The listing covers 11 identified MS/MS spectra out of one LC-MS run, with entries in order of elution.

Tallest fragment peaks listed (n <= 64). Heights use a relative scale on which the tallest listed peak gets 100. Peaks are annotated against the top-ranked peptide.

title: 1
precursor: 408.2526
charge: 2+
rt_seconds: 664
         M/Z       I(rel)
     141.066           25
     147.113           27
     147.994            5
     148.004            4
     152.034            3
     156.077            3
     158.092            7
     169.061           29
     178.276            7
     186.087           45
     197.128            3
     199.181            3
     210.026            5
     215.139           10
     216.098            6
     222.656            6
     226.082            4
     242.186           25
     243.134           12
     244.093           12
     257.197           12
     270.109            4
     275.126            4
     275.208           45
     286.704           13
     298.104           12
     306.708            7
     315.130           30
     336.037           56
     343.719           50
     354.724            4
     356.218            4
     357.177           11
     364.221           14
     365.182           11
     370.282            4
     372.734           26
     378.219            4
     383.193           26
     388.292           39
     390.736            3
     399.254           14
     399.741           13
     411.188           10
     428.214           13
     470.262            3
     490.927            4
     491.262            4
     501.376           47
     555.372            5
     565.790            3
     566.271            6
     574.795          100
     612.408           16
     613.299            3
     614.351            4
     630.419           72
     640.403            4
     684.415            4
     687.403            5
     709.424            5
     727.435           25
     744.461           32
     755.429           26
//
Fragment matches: y1 +K at 147.113, y2 +K at 275.208, y3 +I at 388.292, y4 +I at 501.376, y5 +E at 630.419, y6 +N at 744.461, y6 2+ at 372.734, b2 +AN at 186.087, b3 +E at 315.130, b4 +I at 428.214, y2-H2O at 257.197, y3-H2O at 370.282, y5-H2O at 612.408, y5-H2O 2+ at 306.708, y6-NH3 at 727.435, y6-NH3 2+ at 364.221, b2-NH3 at 169.061, b3-NH3 at 298.104, b4-NH3 at 411.188, a2 at 158.092, precursor-NH3 2+ at 399.741, internal EI-CO at 215.139, internal NE-CO at 216.098, internal NE-H2O at 226.082, internal IK at 242.186, internal EI at 243.134, internal NE at 244.093, internal EII at 356.218, internal NEI at 357.177, internal NEII at 470.262
Proposed sequence: ANEIIKK [0.99]
Measured neutral mass: 814.491 Da; Order not shown by the fragments: none

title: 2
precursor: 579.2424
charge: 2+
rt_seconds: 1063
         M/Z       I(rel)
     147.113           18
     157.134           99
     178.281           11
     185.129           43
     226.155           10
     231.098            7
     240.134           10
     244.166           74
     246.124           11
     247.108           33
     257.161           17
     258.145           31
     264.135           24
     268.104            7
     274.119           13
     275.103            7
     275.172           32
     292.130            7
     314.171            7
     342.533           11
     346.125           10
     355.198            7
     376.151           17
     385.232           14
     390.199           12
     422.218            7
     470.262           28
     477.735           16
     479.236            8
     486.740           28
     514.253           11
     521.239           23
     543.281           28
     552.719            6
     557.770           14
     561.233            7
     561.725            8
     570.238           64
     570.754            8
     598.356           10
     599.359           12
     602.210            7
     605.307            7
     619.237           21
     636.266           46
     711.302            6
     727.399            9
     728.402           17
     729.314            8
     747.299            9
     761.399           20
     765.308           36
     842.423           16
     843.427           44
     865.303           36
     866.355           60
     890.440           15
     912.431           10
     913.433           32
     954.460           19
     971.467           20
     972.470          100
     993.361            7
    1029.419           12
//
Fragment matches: y1 +K at 147.113, y2 +Q at 275.172, y3 +D at 390.199, y4 +M at 521.239, y5 +D at 636.266, y6 +E at 765.308, y7 +T at 866.355, y8 +Y at 1029.419, b2 +QY at 292.130, y2-H2O at 257.161, y2-NH3 at 258.145, y6-H2O at 747.299, b2-H2O at 274.119, b2-NH3 at 275.103, b3-NH3 at 376.151, b5-H2O at 619.237, b7-H2O at 865.303, b8-H2O at 993.361, a2 at 264.135, precursor-H2O 2+ at 570.238, internal TED at 346.125
Proposed sequence: QYTEDMDQK [0.99]
Measured neutral mass: 1156.470 Da; Order not shown by the fragments: none

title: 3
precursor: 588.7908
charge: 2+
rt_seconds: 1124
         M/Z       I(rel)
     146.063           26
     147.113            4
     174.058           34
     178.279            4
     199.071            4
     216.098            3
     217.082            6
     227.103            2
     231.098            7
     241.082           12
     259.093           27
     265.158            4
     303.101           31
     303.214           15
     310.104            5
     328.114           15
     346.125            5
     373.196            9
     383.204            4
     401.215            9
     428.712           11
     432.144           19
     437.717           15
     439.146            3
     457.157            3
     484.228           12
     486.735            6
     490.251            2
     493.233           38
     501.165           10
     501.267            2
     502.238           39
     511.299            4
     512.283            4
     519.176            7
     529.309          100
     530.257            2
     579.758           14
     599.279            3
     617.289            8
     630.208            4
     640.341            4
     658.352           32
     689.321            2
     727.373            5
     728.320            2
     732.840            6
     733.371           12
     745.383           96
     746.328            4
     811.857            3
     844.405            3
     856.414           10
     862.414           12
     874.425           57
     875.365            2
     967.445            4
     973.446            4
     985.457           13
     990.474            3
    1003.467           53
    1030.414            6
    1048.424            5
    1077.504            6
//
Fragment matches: y1 +K at 147.113, y4 +DEV at 490.251, y7 +GSV at 733.371, y8 +E at 862.414, y9 +Q at 990.474, y10 +S at 1077.504, y8-H2O at 844.405, y9-NH3 at 973.446, y9-H2O 2+ at 486.735, y10-H2O 2+ at 530.257
Proposed sequence: VSQEGSVDEVK [0.90]
Measured neutral mass: 1175.567 Da; Order not shown by the fragments: G5-V7, D8-V10

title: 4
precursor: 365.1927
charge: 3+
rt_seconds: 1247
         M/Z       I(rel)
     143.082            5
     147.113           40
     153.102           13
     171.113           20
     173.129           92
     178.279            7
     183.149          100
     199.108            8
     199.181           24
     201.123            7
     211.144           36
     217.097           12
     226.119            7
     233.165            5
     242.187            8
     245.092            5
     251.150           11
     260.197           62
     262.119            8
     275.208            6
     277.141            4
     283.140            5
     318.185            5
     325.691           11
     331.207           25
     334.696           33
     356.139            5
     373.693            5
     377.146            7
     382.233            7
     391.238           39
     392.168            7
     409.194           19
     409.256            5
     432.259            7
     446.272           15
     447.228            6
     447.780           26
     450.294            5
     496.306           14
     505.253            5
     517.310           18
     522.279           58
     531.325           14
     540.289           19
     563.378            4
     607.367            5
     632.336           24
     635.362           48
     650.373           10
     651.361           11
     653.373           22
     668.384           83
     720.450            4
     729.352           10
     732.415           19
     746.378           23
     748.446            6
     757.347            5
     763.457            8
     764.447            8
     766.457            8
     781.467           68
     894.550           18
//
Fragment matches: y1 +K at 147.113, y2 +K at 275.208, y4 +GN at 446.272, y5 +A at 517.310, y6 +D at 632.336, y7 +N at 746.378, y7 2+ at 373.693, y8 2+ +F at 447.228, b2 +SL at 201.123, y7-NH3 at 729.352, a2 at 173.129, internal FND at 377.146
Proposed sequence: SLFNDAGNKK [0.99]
Measured neutral mass: 1092.556 Da; Order not shown by the fragments: S1-L2, G7-N8
Probable second peptide in the scan: TPIIHRDLK (3+), giving b2 at 199.108, y2 at 260.197, y4 at 531.325, y5 at 668.384, y6 at 781.467, y7 at 894.550

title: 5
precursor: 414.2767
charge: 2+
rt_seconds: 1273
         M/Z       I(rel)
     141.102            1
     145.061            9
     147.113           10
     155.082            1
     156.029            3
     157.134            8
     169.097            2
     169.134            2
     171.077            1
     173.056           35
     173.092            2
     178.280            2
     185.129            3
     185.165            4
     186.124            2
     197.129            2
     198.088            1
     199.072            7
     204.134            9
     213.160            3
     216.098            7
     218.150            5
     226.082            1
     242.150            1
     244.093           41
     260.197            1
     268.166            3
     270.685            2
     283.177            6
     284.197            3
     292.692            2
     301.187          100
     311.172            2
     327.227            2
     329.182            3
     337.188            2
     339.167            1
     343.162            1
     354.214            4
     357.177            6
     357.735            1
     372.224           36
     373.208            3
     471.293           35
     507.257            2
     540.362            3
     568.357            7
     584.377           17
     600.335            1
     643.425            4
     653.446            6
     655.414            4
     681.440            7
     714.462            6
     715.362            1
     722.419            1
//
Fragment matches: y1 +K at 147.113, y2 +I at 260.197, y6 at 643.425, y7 +A at 714.462, y7 2+ at 357.735, b2 +LA at 185.129, b3 +G at 242.150, b6 +RGL at 568.357, b7 +I at 681.440, a2 at 157.134, a6 at 540.362, a7 at 653.446
Proposed sequence: LAGRGLIK [0.90]
Measured neutral mass: 826.539 Da; Order not shown by the fragments: R4-L6
Probable second peptide in the scan: DGALVQPK (2+), giving b2 at 173.056, b3 at 244.093, b4 at 357.177, y3 at 372.224, y4 at 471.293, y5 at 584.377, y6 at 655.414

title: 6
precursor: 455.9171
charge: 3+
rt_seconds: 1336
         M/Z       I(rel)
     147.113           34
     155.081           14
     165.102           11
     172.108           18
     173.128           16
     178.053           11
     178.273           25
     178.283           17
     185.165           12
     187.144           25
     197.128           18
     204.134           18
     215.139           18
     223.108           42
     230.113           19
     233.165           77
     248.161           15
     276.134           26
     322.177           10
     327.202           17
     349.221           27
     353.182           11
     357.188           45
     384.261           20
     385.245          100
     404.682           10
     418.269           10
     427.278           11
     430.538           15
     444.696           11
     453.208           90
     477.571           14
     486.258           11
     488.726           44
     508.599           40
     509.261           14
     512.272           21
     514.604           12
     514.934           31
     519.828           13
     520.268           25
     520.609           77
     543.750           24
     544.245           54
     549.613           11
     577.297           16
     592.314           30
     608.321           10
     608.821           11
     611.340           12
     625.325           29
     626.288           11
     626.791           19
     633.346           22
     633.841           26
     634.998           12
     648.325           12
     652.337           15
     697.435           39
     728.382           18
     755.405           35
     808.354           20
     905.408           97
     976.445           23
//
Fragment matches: y1 +K at 147.113, y2 +T at 248.161, y4 +YT at 512.272, y5 +V at 611.340, y9 2+ at 577.297, y10 2+ +L at 633.841, b6 at 755.405, y10-NH3 2+ at 625.325, a2 at 185.165
Proposed sequence: VLREEQVYTTK [0.90]
Measured neutral mass: 1364.729 Da; Order not shown by the fragments: R3-Q6, Y8-T9

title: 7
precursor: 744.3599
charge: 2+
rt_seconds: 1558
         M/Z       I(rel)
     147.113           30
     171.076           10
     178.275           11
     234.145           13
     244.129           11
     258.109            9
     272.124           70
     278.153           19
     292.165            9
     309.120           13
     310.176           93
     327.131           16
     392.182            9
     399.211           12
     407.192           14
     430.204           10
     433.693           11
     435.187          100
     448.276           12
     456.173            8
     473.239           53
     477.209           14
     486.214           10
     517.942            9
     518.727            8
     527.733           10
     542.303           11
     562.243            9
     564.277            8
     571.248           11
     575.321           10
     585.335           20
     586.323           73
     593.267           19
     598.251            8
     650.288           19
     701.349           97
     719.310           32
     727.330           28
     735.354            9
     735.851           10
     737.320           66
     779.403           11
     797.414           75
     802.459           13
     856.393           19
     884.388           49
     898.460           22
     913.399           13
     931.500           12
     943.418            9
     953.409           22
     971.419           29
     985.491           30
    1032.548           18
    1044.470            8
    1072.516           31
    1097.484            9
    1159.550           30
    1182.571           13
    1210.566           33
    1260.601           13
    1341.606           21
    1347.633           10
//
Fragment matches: y1 +K at 147.113, y2 +M at 278.153, y5 +PSI at 575.321, y7 +AR at 802.459, y8 +E at 931.500, y9 +T at 1032.548, b3 +[Gln->pyro-Glu]-QSQ at 327.131, b4 +E at 456.173, b8 at 913.399, b10 +PS at 1097.484, b11 +I at 1210.566, b12 +M at 1341.606, b3-H2O at 309.120, a2 at 171.076, a11 at 1182.571, precursor-H2O 2+ at 735.354, precursor-NH3 2+ at 735.851
Proposed sequence: [Gln->pyro-Glu]-QSQETEARPSIMK [0.99]
Measured neutral mass: 1486.705 Da; Order not shown by the fragments: Q1-Q3, A7-R8, P9-S10
Probable second peptide in the scan: RDSAYGSFSTSSSTPDHTLSK (3+), giving y2 at 234.145, b4 at 430.204, y4 at 448.276, y5 at 585.335, b5 at 593.267, b6 at 650.288, b7 at 737.320, y7 at 797.414, b8 at 884.388, y8 at 898.460, b9 at 971.419, y9 at 985.491, y11 at 1159.550, y12 at 1260.601, y13 at 1347.633

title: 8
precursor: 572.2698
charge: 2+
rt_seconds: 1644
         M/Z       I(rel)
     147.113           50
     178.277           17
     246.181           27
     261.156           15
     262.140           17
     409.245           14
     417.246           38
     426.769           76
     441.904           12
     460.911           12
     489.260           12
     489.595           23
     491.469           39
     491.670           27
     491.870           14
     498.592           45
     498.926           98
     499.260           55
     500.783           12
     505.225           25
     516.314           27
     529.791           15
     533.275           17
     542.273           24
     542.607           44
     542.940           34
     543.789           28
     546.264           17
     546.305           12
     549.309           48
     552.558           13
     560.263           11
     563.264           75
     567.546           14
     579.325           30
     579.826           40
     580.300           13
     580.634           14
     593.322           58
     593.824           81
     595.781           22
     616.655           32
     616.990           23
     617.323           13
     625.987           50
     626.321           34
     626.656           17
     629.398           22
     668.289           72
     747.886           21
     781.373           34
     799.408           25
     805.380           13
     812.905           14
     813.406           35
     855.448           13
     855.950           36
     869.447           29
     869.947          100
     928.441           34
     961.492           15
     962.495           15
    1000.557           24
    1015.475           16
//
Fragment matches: y1 +K at 147.113, y2 +D at 262.140, y4 +NE at 505.225, y5 +Y at 668.289, y6 +L at 781.373, y7 +F at 928.441, y8 +S at 1015.475, precursor-H2O 2+ at 563.264
Proposed sequence: QSFLYNEDK [0.99]
Measured neutral mass: 1142.525 Da; Order not shown by the fragments: N6-E7

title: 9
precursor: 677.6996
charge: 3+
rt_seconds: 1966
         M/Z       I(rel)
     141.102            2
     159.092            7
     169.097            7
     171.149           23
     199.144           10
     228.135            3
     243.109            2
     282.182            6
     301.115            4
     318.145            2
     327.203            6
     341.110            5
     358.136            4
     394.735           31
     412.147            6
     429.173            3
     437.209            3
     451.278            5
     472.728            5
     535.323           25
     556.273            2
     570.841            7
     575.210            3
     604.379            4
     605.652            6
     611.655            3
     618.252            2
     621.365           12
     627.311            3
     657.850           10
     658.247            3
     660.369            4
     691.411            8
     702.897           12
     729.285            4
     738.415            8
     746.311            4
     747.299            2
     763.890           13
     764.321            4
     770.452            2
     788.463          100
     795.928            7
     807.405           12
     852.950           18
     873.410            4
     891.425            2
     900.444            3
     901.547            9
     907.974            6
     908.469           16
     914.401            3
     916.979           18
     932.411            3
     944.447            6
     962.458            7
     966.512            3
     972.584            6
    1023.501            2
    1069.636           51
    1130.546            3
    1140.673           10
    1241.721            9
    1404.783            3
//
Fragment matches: y5 at 604.379, y6 +S at 691.411, y7 +P at 788.463, y7 2+ at 394.735, y8 +L at 901.547, y8 2+ at 451.278, y9 +A at 972.584, y10 +P at 1069.636, y10 2+ at 535.323, y11 +A at 1140.673, y11 2+ at 570.841, y12 +T at 1241.721, y12 2+ at 621.365, y13 +Y at 1404.783, y13 2+ at 702.897, y14 2+ +A at 738.415, y15 2+ +D at 795.928, y16 2+ +N at 852.950, y17 2+ +Q at 916.979, y17 3+ at 611.655, y18 2+ +V at 966.512, b2 +VV at 199.144, b3 +Q at 327.203, b5 +ND at 556.273, b6 +A at 627.311, b8 +YT at 891.425, b9 +A at 962.458, b11 +PA at 1130.546, y7-H2O at 770.452, y17-H2O 2+ at 907.974, y17-NH3 2+ at 908.469, b8-H2O at 873.410, b9-H2O at 944.447, a2 at 171.149, internal AP-CO at 141.102, internal AP at 169.097, internal VQ at 228.135, internal QN at 243.109, internal PAL at 282.182, internal NDA at 301.115, internal QND at 358.136, internal QNDA at 429.173
Proposed sequence: VVQNDAYTAPALPSSIRTK [0.99]
Measured neutral mass: 2030.077 Da; Order not shown by the fragments: S15-K19

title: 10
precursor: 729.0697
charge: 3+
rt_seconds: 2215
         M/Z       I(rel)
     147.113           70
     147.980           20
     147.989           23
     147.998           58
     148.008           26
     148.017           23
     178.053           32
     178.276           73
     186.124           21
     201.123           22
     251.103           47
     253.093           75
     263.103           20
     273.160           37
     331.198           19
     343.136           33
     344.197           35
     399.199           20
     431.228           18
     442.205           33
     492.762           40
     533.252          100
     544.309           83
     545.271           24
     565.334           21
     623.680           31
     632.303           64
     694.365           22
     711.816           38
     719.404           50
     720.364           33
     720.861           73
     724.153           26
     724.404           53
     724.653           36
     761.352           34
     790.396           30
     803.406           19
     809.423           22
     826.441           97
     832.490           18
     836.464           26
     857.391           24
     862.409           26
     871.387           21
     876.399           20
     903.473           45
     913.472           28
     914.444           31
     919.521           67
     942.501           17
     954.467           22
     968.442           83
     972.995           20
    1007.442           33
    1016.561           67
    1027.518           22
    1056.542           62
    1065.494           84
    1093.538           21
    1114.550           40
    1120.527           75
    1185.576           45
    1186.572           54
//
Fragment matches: y1 +K at 147.113, y6 at 719.404, y7 +I at 832.490, y8 +S at 919.521, y10 2+ +PL at 565.334, b8 at 942.501, b9 +N at 1056.542
Proposed sequence: ERIQQSLSNPLSISLTDRK [0.90]
Measured neutral mass: 2184.187 Da; Order not shown by the fragments: E1-S8, P10-L11, S14-R18

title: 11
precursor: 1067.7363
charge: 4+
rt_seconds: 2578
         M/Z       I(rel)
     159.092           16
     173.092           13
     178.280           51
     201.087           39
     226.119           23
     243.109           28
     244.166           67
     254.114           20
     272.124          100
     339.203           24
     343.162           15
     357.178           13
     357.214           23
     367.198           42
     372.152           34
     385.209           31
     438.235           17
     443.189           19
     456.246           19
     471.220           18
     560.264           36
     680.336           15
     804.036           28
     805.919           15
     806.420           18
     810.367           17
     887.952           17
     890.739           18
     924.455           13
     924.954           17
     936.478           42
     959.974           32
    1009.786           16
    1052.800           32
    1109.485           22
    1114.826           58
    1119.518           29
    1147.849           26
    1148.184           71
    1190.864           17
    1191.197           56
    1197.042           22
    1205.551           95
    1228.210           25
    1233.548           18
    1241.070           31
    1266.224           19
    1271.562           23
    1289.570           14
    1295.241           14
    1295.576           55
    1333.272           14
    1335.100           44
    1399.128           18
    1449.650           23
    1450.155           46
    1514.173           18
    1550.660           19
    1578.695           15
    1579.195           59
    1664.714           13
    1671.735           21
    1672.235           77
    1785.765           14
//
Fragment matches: y2 +PK at 244.166, y11 at 1119.518, y11 2+ at 560.264, y21 2+ at 1205.551, y21 3+ at 804.036, y22 2+ +A at 1241.070, y24 2+ +GM at 1335.100, y25 2+ +Q at 1399.128, y26 2+ +T at 1449.650, y27 2+ +E at 1514.173, y27 3+ at 1009.786, y28 2+ +E at 1578.695, y28 3+ at 1052.800, y29 2+ +W at 1671.735, y29 3+ at 1114.826, y30 3+ +V at 1147.849, y31 3+ +E at 1190.864, y32 3+ +Q at 1233.548, y33 3+ +N at 1271.562, y34 3+ +A at 1295.241, b2 +EA at 201.087, b3 +A at 272.124, b4 +L at 385.209, b5 +A at 456.246, y21-NH3 2+ at 1197.042, b3-H2O at 254.114, b4-H2O at 367.198, b5-H2O at 438.235, b7-H2O at 680.336, b8-NH3 at 810.367, a2 at 173.092, a4 at 357.214, internal GAP at 226.119, internal NQ at 243.109, internal QEV at 357.178, internal NQE at 372.152, internal ANQE at 443.189, internal NQEV at 471.220, imm(W) at 159.092, y30 3+ isotope at 1148.184, y31 3+ isotope at 1191.197, y34 3+ isotope at 1295.576, y26 2+ isotope at 1450.155, y29 2+ isotope at 1672.235
Proposed sequence: EAALANQEVWEETQGMAPPSRWYFNQDSAC[Carbamidomethyl]RESGGAPK [0.90]
Measured neutral mass: 4266.916 Da; Order not shown by the fragments: E1-A2, G15-M16, P18-D27, S28-A36, P37-K38

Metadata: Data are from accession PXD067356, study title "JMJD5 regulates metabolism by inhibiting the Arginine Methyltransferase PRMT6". Organisms in this study: Homo sapiens and Mus musculus. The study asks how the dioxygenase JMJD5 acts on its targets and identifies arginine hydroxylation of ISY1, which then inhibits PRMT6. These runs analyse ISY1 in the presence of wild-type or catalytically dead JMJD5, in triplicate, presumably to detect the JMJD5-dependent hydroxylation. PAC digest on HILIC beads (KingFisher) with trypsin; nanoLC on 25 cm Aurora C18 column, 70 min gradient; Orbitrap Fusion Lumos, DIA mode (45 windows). The protein sample was treated with trypsin for digestion. For these measurements the instrument was Orbitrap Fusion Lumos and fragmentation was done by HCD.